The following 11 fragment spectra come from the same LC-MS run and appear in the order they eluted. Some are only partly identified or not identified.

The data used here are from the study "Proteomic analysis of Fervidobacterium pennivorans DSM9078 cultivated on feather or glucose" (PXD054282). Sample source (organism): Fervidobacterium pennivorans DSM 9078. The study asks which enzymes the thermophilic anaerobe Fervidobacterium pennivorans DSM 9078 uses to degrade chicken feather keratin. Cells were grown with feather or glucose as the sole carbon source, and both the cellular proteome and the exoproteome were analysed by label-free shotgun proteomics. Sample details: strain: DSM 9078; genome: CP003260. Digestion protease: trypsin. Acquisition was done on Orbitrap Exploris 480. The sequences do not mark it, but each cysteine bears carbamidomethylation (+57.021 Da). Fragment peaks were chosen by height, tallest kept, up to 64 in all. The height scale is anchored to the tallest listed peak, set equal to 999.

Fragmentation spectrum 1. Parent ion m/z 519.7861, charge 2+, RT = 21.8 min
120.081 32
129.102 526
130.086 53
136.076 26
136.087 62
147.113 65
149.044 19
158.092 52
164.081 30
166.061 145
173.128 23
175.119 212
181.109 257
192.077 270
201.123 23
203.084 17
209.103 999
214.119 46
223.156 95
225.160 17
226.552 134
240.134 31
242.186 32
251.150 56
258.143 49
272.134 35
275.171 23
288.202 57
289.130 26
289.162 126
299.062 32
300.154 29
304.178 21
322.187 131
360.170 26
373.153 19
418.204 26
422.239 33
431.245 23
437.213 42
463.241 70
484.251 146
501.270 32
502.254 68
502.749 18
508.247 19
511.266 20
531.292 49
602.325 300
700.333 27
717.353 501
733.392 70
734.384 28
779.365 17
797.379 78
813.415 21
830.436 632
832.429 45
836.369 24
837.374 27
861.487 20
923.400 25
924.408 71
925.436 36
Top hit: LKEM(+15.99)VFQK [90%]
Annotation:
120.081 32 Imm-F
129.102 526 y1-H2O
130.086 53 y1-NH3
136.076 26 n/a
136.087 62 n/a
147.113 65 y1
149.044 19 n/a
158.092 52 n/a
164.081 30 n/a
166.061 145 n/a
173.128 23 n/a
175.119 212 n/a
181.109 257 n/a
192.077 270 n/a
201.123 23 n/a
203.084 17 n/a
209.103 999 n/a
214.119 46 n/a
223.156 95 n/a
225.160 17 b2-NH3
226.552 134 n/a
240.134 31 n/a
242.186 32 b2
251.150 56 n/a
258.143 49 y2-NH3
272.134 35 n/a
275.171 23 y2
288.202 57 n/a
289.130 26 n/a
289.162 126 n/a
299.062 32 n/a
300.154 29 n/a
304.178 21 n/a
322.187 131 n/a
360.170 26 n/a
373.153 19 n/a
418.204 26 n/a
422.239 33 y3
431.245 23 y7-CH4SO^2
437.213 42 n/a
463.241 70 y7^2
484.251 146 n/a
501.270 32 n/a
502.254 68 n/a
502.749 18 n/a
508.247 19 n/a
511.266 20 n/a
531.292 49 n/a
602.325 300 n/a
700.333 27 n/a
717.353 501 n/a
733.392 70 y6-CH4SO
734.384 28 n/a
779.365 17 n/a
797.379 78 y6
813.415 21 n/a
830.436 632 n/a
832.429 45 n/a
836.369 24 n/a
837.374 27 n/a
861.487 20 y7-CH4SO
923.400 25 n/a
924.408 71 n/a
925.436 36 n/a
Probable second peptide in the scan: AHIDALENR [z=2] - y1 (175.119), b2 (209.103), y2 (289.162), b3 (322.187), y3 (418.204), b4 (437.213), b5 (508.247), y5 (602.325), y6 (717.353), y7 (830.436)

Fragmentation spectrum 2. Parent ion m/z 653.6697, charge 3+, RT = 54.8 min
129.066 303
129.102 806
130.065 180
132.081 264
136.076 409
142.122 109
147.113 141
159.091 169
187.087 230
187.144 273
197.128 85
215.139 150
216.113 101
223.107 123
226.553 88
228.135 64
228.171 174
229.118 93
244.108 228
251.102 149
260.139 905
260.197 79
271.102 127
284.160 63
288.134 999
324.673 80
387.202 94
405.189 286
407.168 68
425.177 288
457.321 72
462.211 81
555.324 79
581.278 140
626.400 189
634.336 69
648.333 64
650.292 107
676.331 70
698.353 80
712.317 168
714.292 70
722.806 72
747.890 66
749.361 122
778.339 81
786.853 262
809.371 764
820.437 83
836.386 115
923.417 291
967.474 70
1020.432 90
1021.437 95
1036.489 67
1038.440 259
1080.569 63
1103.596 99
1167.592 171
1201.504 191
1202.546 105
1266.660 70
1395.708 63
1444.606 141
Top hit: ITSYVEVSLM(+15.99)SSKEEIK [99%]
Annotation:
129.066 303 n/a
129.102 806 y1-H2O
130.065 180 n/a
132.081 264 n/a
136.076 409 Imm-Y
142.122 109 n/a
147.113 141 y1
159.091 169 n/a
187.087 230 n/a
187.144 273 a2
197.128 85 b2-H2O
215.139 150 b2
216.113 101 n/a
223.107 123 n/a
226.553 88 n/a
228.135 64 n/a
228.171 174 n/a
229.118 93 n/a
244.108 228 n/a
251.102 149 n/a
260.139 905 n/a
260.197 79 y2
271.102 127 n/a
284.160 63 b3-H2O
288.134 999 n/a
324.673 80 n/a
387.202 94 n/a
405.189 286 n/a
407.168 68 n/a
425.177 288 n/a
457.321 72 n/a
462.211 81 n/a
555.324 79 n/a
581.278 140 n/a
626.400 189 n/a
634.336 69 n/a
648.333 64 n/a
650.292 107 n/a
676.331 70 n/a
698.353 80 y12^2
712.317 168 n/a
714.292 70 n/a
722.806 72 n/a
747.890 66 y13^2
749.361 122 n/a
778.339 81 n/a
786.853 262 n/a
809.371 764 n/a
820.437 83 y7
836.386 115 n/a
923.417 291 n/a
967.474 70 y8
1020.432 90 n/a
1021.437 95 n/a
1036.489 67 n/a
1038.440 259 n/a
1080.569 63 y9
1103.596 99 y10-CH4SO
1167.592 171 y10
1201.504 191 n/a
1202.546 105 n/a
1266.660 70 y11
1395.708 63 y12
1444.606 141 n/a

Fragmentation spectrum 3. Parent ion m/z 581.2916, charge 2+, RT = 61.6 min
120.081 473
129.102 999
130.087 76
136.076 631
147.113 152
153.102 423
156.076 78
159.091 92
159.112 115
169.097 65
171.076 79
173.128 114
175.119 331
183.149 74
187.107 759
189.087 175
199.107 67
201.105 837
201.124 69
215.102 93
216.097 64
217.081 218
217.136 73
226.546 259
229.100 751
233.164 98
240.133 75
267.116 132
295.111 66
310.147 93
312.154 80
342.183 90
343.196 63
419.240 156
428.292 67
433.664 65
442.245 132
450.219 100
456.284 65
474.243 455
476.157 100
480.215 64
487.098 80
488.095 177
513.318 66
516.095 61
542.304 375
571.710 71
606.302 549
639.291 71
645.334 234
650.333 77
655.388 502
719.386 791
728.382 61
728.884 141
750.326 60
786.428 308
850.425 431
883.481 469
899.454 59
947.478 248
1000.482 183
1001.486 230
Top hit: DVPMIGM(+15.99)INR [99%]
Annotation:
120.081 473 n/a
129.102 999 n/a
130.087 76 n/a
136.076 631 n/a
147.113 152 n/a
153.102 423 n/a
156.076 78 n/a
159.091 92 n/a
159.112 115 n/a
169.097 65 n/a
171.076 79 n/a
173.128 114 n/a
175.119 331 y1
183.149 74 n/a
187.107 759 a2
189.087 175 n/a
199.107 67 n/a
201.105 837 n/a
201.124 69 n/a
215.102 93 b2
216.097 64 n/a
217.081 218 n/a
217.136 73 n/a
226.546 259 n/a
229.100 751 n/a
233.164 98 n/a
240.133 75 n/a
267.116 132 n/a
295.111 66 n/a
310.147 93 n/a
312.154 80 b3
342.183 90 int PMI
343.196 63 n/a
419.240 156 n/a
428.292 67 n/a
433.664 65 n/a
442.245 132 y8-CH4SO^2
450.219 100 n/a
456.284 65 n/a
474.243 455 y8^2
476.157 100 n/a
480.215 64 n/a
487.098 80 n/a
488.095 177 n/a
513.318 66 n/a
516.095 61 n/a
542.304 375 y5-CH4SO
571.710 71 n/a
606.302 549 y5
639.291 71 n/a
645.334 234 n/a
650.333 77 n/a
655.388 502 y6-CH4SO
719.386 791 y6
728.382 61 n/a
728.884 141 n/a
750.326 60 n/a
786.428 308 y7-CH4SO
850.425 431 y7
883.481 469 y8-CH4SO
899.454 59 n/a
947.478 248 y8
1000.482 183 n/a
1001.486 230 n/a

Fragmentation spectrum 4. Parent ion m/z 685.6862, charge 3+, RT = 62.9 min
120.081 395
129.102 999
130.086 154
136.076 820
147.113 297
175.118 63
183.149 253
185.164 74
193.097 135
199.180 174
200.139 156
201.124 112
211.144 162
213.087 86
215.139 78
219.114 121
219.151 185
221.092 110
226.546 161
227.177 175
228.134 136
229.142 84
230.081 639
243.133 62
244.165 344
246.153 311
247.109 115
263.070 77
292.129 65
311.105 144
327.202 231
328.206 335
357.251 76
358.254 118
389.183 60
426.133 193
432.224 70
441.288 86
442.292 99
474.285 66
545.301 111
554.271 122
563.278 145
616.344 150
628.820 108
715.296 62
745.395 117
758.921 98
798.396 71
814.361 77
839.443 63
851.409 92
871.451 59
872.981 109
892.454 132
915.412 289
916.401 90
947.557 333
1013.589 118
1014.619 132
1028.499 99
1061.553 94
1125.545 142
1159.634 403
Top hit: YM(+15.99)DIGTAKPDPYQLSLVK [90%]
Annotation:
120.081 395 n/a
129.102 999 y1-H2O
130.086 154 y1-NH3
136.076 820 Imm-Y
147.113 297 y1
175.118 63 n/a
183.149 253 n/a
185.164 74 n/a
193.097 135 n/a
199.180 174 n/a
200.139 156 n/a
201.124 112 n/a
211.144 162 n/a
213.087 86 n/a
215.139 78 y4-NH3^2
219.114 121 n/a
219.151 185 n/a
221.092 110 n/a
226.546 161 n/a
227.177 175 n/a
228.134 136 n/a
229.142 84 n/a
230.081 639 n/a
243.133 62 n/a
244.165 344 n/a
246.153 311 n/a
247.109 115 b2-CH4SO
263.070 77 n/a
292.129 65 n/a
311.105 144 b2
327.202 231 n/a
328.206 335 n/a
357.251 76 n/a
358.254 118 n/a
389.183 60 int PYQ
426.133 193 b3
432.224 70 n/a
441.288 86 n/a
442.292 99 n/a
474.285 66 y8^2
545.301 111 n/a
554.271 122 n/a
563.278 145 n/a
616.344 150 n/a
628.820 108 n/a
715.296 62 n/a
745.395 117 n/a
758.921 98 y14^2
798.396 71 n/a
814.361 77 n/a
839.443 63 n/a
851.409 92 n/a
871.451 59 n/a
872.981 109 y16^2
892.454 132 n/a
915.412 289 n/a
916.401 90 n/a
947.557 333 y8
1013.589 118 n/a
1014.619 132 n/a
1028.499 99 n/a
1061.553 94 n/a
1125.545 142 n/a
1159.634 403 y10

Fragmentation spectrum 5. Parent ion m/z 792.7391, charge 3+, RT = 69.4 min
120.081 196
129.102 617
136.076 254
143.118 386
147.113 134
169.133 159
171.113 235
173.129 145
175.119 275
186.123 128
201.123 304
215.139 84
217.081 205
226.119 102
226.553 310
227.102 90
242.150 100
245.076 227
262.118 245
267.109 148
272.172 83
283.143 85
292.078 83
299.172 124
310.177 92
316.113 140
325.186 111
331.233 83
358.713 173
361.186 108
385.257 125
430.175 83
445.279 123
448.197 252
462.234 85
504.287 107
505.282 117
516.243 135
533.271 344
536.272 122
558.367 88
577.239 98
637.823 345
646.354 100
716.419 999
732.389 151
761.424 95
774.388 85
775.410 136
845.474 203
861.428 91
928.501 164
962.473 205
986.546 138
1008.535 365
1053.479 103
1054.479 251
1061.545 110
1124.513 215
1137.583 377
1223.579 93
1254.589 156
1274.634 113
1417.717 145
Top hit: GIATLLENM(+15.99)PQTYPDPPHPIR [90%]
Annotation:
120.081 196 n/a
129.102 617 n/a
136.076 254 Imm-Y
143.118 386 a2
147.113 134 n/a
169.133 159 n/a
171.113 235 b2
173.129 145 n/a
175.119 275 y1
186.123 128 n/a
201.123 304 n/a
215.139 84 n/a
217.081 205 n/a
226.119 102 n/a
226.553 310 n/a
227.102 90 n/a
242.150 100 b3
245.076 227 n/a
262.118 245 n/a
267.109 148 n/a
272.172 83 n/a
283.143 85 n/a
292.078 83 n/a
299.172 124 n/a
310.177 92 n/a
316.113 140 n/a
325.186 111 b4-H2O
331.233 83 n/a
358.713 173 y6^2
361.186 108 n/a
385.257 125 y3
430.175 83 n/a
445.279 123 n/a
448.197 252 n/a
462.234 85 n/a
504.287 107 n/a
505.282 117 y4-NH3
516.243 135 n/a
533.271 344 n/a
536.272 122 n/a
558.367 88 n/a
577.239 98 n/a
637.823 345 n/a
646.354 100 n/a
716.419 999 y6
732.389 151 n/a
761.424 95 n/a
774.388 85 n/a
775.410 136 n/a
845.474 203 n/a
861.428 91 n/a
928.501 164 y8
962.473 205 n/a
986.546 138 n/a
1008.535 365 n/a
1053.479 103 n/a
1054.479 251 n/a
1061.545 110 n/a
1124.513 215 n/a
1137.583 377 n/a
1223.579 93 n/a
1254.589 156 n/a
1274.634 113 n/a
1417.717 145 y12
Probable second peptide in the scan: FYHEYILDITDR [z=2] - b3 (448.197), b4 (577.239), y6 (732.389), y7 (845.474), y8 (1008.535), y9 (1137.583), y10 (1274.634)

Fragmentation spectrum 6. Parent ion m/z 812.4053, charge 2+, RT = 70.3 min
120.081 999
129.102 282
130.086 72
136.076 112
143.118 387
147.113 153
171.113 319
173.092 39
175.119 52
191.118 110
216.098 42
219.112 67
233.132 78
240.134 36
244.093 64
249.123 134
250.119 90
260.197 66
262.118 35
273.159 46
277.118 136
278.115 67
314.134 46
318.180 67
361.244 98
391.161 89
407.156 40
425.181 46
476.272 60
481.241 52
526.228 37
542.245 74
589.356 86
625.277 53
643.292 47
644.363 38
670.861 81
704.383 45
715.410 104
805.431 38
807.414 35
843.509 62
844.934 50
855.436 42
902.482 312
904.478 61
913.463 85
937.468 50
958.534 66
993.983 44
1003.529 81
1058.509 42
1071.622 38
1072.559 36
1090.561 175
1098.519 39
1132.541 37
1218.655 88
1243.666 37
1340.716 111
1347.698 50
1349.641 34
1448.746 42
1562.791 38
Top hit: M(+15.99)LQEAVDNLIYNGK [60%]; alternatively none of these [40%]
Annotation:
120.081 999 n/a
129.102 282 y1-H2O
130.086 72 y1-NH3
136.076 112 Imm-Y
143.118 387 n/a
147.113 153 y1
171.113 319 n/a
173.092 39 n/a
175.119 52 n/a
191.118 110 n/a
216.098 42 n/a
219.112 67 n/a
233.132 78 a2
240.134 36 n/a
244.093 64 n/a
249.123 134 n/a
250.119 90 n/a
260.197 66 n/a
262.118 35 n/a
273.159 46 n/a
277.118 136 n/a
278.115 67 n/a
314.134 46 n/a
318.180 67 y3
361.244 98 n/a
391.161 89 n/a
407.156 40 n/a
425.181 46 n/a
476.272 60 n/a
481.241 52 y4
526.228 37 n/a
542.245 74 n/a
589.356 86 n/a
625.277 53 n/a
643.292 47 n/a
644.363 38 n/a
670.861 81 n/a
704.383 45 n/a
715.410 104 n/a
805.431 38 n/a
807.414 35 n/a
843.509 62 n/a
844.934 50 n/a
855.436 42 n/a
902.482 312 n/a
904.478 61 n/a
913.463 85 n/a
937.468 50 n/a
958.534 66 n/a
993.983 44 n/a
1003.529 81 n/a
1058.509 42 n/a
1071.622 38 n/a
1072.559 36 n/a
1090.561 175 n/a
1098.519 39 n/a
1132.541 37 n/a
1218.655 88 n/a
1243.666 37 n/a
1340.716 111 n/a
1347.698 50 n/a
1349.641 34 n/a
1448.746 42 n/a
1562.791 38 n/a
Probable second peptide in the scan: VAFENYFNTEKSTPTDLDTLK [z=3] - b2 (171.113), y2 (260.197), y3 (361.244), y4 (476.272), y5 (589.356), y6 (704.383), y7 (805.431), y8 (902.482), y9 (1003.529), y10 (1090.561), y11 (1218.655), y12 (1347.698), y13 (1448.746), y14 (1562.791)

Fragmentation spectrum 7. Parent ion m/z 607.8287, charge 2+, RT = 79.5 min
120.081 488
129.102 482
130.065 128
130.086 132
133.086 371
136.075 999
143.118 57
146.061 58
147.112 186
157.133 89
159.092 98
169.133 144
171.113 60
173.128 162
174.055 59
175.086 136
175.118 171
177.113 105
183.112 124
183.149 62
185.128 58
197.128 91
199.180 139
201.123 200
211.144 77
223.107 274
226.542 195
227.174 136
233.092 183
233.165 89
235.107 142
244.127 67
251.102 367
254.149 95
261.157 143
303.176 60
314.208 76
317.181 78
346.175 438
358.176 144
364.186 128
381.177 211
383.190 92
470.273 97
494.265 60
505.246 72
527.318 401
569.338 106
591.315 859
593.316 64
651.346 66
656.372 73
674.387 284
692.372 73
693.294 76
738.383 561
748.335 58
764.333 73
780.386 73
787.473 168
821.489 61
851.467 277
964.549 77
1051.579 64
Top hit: YSILFPIM(+15.99)SK [99%]
Annotation:
120.081 488 Imm-F
129.102 482 y1-H2O
130.065 128 n/a
130.086 132 y1-NH3
133.086 371 n/a
136.075 999 Imm-Y
143.118 57 n/a
146.061 58 n/a
147.112 186 y1
157.133 89 n/a
159.092 98 n/a
169.133 144 n/a
171.113 60 n/a
173.128 162 int SI-CO
174.055 59 n/a
175.086 136 n/a
175.118 171 n/a
177.113 105 n/a
183.112 124 int SI-H2O
183.149 62 int PI-CO
185.128 58 n/a
197.128 91 n/a
199.180 139 int IL-CO
201.123 200 int SI
211.144 77 int PI
223.107 274 a2
226.542 195 n/a
227.174 136 int IL
233.092 183 b2-H2O
233.165 89 int LF-CO
235.107 142 n/a
244.127 67 n/a
251.102 367 b2
254.149 95 n/a
261.157 143 int LF
303.176 60 n/a
314.208 76 int SIL
317.181 78 y3-CH4SO
346.175 438 b3-H2O
358.176 144 int PIM(+15.99)
364.186 128 b3
381.177 211 y3
383.190 92 n/a
470.273 97 n/a
494.265 60 y4
505.246 72 int FPIM(+15.99)
527.318 401 y5-CH4SO
569.338 106 n/a
591.315 859 y5
593.316 64 n/a
651.346 66 n/a
656.372 73 n/a
674.387 284 y6-CH4SO
692.372 73 n/a
693.294 76 n/a
738.383 561 y6
748.335 58 n/a
764.333 73 n/a
780.386 73 n/a
787.473 168 y7-CH4SO
821.489 61 n/a
851.467 277 y7
964.549 77 y8
1051.579 64 y9

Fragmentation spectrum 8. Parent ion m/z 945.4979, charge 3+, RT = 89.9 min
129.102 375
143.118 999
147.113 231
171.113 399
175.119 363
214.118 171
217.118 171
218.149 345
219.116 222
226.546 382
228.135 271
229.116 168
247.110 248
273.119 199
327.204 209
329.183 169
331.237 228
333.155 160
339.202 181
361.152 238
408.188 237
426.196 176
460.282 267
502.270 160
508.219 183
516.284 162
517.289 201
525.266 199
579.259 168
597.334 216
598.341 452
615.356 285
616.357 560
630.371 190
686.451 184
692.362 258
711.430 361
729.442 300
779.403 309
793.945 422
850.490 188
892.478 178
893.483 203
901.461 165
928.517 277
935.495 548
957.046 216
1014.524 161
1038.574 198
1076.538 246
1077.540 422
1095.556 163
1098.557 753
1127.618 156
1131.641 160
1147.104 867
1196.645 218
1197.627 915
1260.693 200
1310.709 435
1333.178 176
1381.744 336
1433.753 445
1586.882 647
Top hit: GIGTNVGCYGGVLPTKENMTVLIEIAK [99%]
Annotation:
129.102 375 y1-H2O
143.118 999 a2
147.113 231 y1
171.113 399 b2
175.119 363 n/a
214.118 171 int GGV
217.118 171 n/a
218.149 345 y2
219.116 222 n/a
226.546 382 n/a
228.135 271 b3
229.116 168 n/a
247.110 248 n/a
273.119 199 int GTN
327.204 209 int PTK
329.183 169 b4
331.237 228 y3
333.155 160 n/a
339.202 181 n/a
361.152 238 n/a
408.188 237 n/a
426.196 176 b5-NH3
460.282 267 y4
502.270 160 n/a
508.219 183 n/a
516.284 162 n/a
517.289 201 n/a
525.266 199 b6-NH3
579.259 168 n/a
597.334 216 n/a
598.341 452 n/a
615.356 285 n/a
616.357 560 n/a
630.371 190 n/a
686.451 184 y6
692.362 258 n/a
711.430 361 n/a
729.442 300 n/a
779.403 309 b16-NH3^2
793.945 422 y14^2
850.490 188 y15^2
892.478 178 n/a
893.483 203 n/a
901.461 165 n/a
928.517 277 n/a
935.495 548 n/a
957.046 216 y18^2
1014.524 161 n/a
1038.574 198 y19^2
1076.538 246 n/a
1077.540 422 n/a
1095.556 163 n/a
1098.557 753 n/a
1127.618 156 n/a
1131.641 160 y10
1147.104 867 y21^2
1196.645 218 y22^2
1197.627 915 n/a
1260.693 200 y11
1310.709 435 n/a
1333.178 176 n/a
1381.744 336 n/a
1433.753 445 n/a
1586.882 647 y14

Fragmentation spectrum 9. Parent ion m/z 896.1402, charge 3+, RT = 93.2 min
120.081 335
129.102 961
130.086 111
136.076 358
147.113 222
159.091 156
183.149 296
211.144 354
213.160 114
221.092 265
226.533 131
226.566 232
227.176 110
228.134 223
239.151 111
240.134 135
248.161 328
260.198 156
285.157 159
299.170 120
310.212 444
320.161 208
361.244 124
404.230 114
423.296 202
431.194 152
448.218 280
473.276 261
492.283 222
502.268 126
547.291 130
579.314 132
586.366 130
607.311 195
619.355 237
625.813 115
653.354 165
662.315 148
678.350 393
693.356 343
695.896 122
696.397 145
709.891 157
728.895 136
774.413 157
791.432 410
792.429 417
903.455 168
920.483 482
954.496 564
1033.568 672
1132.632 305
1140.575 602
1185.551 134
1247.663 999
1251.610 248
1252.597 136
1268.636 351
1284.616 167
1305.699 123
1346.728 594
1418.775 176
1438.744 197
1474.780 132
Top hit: KQFSKPIGSFQGIQWYIADMITK [99%]
Annotation:
120.081 335 b2-H2O^2
129.102 961 y1-H2O
130.086 111 y1-NH3
136.076 358 Imm-Y
147.113 222 y1
159.091 156 Imm-W
183.149 296 n/a
211.144 354 n/a
213.160 114 n/a
221.092 265 n/a
226.533 131 n/a
226.566 232 n/a
227.176 110 n/a
228.134 223 n/a
239.151 111 b2-H2O
240.134 135 b2-NH3
248.161 328 y2
260.198 156 n/a
285.157 159 n/a
299.170 120 int QGI
310.212 444 n/a
320.161 208 n/a
361.244 124 y3
404.230 114 b3
423.296 202 n/a
431.194 152 int IADM
448.218 280 n/a
473.276 261 n/a
492.283 222 y4
502.268 126 int PIGSF
547.291 130 n/a
579.314 132 n/a
586.366 130 n/a
607.311 195 y5
619.355 237 b5
625.813 115 y10-H2O^2
653.354 165 b12^2
662.315 148 n/a
678.350 393 y6
693.356 343 n/a
695.896 122 n/a
696.397 145 n/a
709.891 157 b13^2
728.895 136 n/a
774.413 157 y7-NH3
791.432 410 y7
792.429 417 y7 isotope
903.455 168 n/a
920.483 482 n/a
954.496 564 y8
1033.568 672 n/a
1132.632 305 n/a
1140.575 602 y9
1185.551 134 n/a
1247.663 999 n/a
1251.610 248 y10-NH3
1252.597 136 n/a
1268.636 351 y10
1284.616 167 n/a
1305.699 123 b12
1346.728 594 n/a
1418.775 176 b13
1438.744 197 y12
1474.780 132 n/a

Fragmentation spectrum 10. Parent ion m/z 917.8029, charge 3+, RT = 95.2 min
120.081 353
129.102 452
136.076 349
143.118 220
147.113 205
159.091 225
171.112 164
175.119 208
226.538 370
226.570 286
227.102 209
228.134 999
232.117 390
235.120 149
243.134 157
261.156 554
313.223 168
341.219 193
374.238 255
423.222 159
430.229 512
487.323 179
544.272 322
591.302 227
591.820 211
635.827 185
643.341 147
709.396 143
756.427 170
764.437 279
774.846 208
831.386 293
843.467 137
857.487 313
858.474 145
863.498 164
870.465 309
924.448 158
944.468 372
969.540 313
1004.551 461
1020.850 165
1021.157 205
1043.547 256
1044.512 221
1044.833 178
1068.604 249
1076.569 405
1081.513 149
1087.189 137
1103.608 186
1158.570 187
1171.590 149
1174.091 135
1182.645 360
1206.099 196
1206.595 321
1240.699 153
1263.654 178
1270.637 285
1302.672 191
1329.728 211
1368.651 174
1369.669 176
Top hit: GGILPPVESGTYIVDENM(+15.99)VNYLINK [90%]
Annotation:
120.081 353 n/a
129.102 452 y1-H2O
136.076 349 Imm-Y
143.118 220 n/a
147.113 205 y1
159.091 225 n/a
171.112 164 n/a
175.119 208 n/a
226.538 370 n/a
226.570 286 n/a
227.102 209 n/a
228.134 999 b3
232.117 390 n/a
235.120 149 n/a
243.134 157 n/a
261.156 554 y2
313.223 168 a4
341.219 193 b4
374.238 255 y3
423.222 159 int PPVE
430.229 512 n/a
487.323 179 y4
544.272 322 n/a
591.302 227 n/a
591.820 211 n/a
635.827 185 n/a
643.341 147 n/a
709.396 143 n/a
756.427 170 n/a
764.437 279 y6
774.846 208 n/a
831.386 293 n/a
843.467 137 n/a
857.487 313 n/a
858.474 145 n/a
863.498 164 y7
870.465 309 n/a
924.448 158 n/a
944.468 372 n/a
969.540 313 n/a
1004.551 461 n/a
1020.850 165 n/a
1021.157 205 n/a
1043.547 256 n/a
1044.512 221 n/a
1044.833 178 n/a
1068.604 249 n/a
1076.569 405 n/a
1081.513 149 n/a
1087.189 137 n/a
1103.608 186 n/a
1158.570 187 n/a
1171.590 149 b12
1174.091 135 y21-CH4SO^2
1182.645 360 n/a
1206.099 196 y21^2
1206.595 321 y21^2 isotope
1240.699 153 n/a
1263.654 178 n/a
1270.637 285 n/a
1302.672 191 n/a
1329.728 211 n/a
1368.651 174 y11
1369.669 176 n/a
Probable second peptide in the scan: HPVYVLTSSGTGALETAVVNLVNPGEK [z=3] - b2 (235.120), y4 (430.229), y5 (544.272), y6 (643.341), y7 (756.427), y8 (870.465), y9 (969.540), y10 (1068.604), b13 (1270.637)

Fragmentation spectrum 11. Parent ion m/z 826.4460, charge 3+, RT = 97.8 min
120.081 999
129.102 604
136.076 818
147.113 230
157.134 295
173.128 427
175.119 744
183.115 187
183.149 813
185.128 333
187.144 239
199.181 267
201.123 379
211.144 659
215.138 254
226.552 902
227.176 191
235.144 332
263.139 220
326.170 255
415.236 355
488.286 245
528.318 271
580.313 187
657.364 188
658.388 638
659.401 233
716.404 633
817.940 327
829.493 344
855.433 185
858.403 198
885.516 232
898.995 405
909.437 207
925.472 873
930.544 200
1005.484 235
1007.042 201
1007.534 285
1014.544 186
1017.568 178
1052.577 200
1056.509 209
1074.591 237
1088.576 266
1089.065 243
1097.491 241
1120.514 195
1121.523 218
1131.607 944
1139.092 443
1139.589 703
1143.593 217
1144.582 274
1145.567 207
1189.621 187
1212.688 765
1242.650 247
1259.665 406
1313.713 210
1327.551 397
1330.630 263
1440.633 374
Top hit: ALFTIITTDEIQGGSTITQQLAR [90%]
Annotation:
120.081 999 Imm-F
129.102 604 n/a
136.076 818 n/a
147.113 230 n/a
157.134 295 a2
173.128 427 n/a
175.119 744 y1
183.115 187 n/a
183.149 813 n/a
185.128 333 b2
187.144 239 n/a
199.181 267 n/a
201.123 379 n/a
211.144 659 n/a
215.138 254 n/a
226.552 902 n/a
227.176 191 n/a
235.144 332 n/a
263.139 220 n/a
326.170 255 n/a
415.236 355 b4-H2O
488.286 245 n/a
528.318 271 b5-H2O
580.313 187 n/a
657.364 188 n/a
658.388 638 n/a
659.401 233 b6
716.404 633 y6
817.940 327 n/a
829.493 344 y7
855.433 185 n/a
858.403 198 n/a
885.516 232 n/a
898.995 405 n/a
909.437 207 n/a
925.472 873 n/a
930.544 200 y8
1005.484 235 n/a
1007.042 201 n/a
1007.534 285 n/a
1014.544 186 y19-NH3^2
1017.568 178 y9
1052.577 200 n/a
1056.509 209 n/a
1074.591 237 y10
1088.576 266 n/a
1089.065 243 n/a
1097.491 241 n/a
1120.514 195 n/a
1121.523 218 n/a
1131.607 944 y11
1139.092 443 n/a
1139.589 703 n/a
1143.593 217 n/a
1144.582 274 n/a
1145.567 207 n/a
1189.621 187 n/a
1212.688 765 n/a
1242.650 247 y12-NH3
1259.665 406 y12
1313.713 210 n/a
1327.551 397 n/a
1330.630 263 n/a
1440.633 374 n/a
Probable second peptide in the scan: VTTYTDVRVEAVEENLGILAER [z=3] - b2 (201.123), y4 (488.286), y6 (658.388), y8 (885.516), y10 (1143.593), y12 (1313.713)